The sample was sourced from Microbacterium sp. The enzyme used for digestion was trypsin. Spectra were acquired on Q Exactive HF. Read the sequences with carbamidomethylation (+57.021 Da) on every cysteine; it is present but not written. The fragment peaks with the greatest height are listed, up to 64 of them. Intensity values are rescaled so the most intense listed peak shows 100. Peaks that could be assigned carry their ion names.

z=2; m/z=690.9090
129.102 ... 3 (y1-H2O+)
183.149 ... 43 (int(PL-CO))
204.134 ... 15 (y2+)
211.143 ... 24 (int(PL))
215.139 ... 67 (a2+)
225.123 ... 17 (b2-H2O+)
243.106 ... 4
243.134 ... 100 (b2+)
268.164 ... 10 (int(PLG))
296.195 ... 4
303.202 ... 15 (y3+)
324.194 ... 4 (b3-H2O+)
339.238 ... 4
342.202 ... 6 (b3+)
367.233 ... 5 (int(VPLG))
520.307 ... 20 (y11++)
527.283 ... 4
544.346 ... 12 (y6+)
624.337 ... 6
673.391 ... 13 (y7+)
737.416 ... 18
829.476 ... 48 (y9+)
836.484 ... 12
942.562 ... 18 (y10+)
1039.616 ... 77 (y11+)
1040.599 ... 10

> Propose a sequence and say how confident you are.
- ELVPLGVEGAIVGK, probability 99%

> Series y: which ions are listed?
y2, y3, y6, y7, y9, y10 and y11.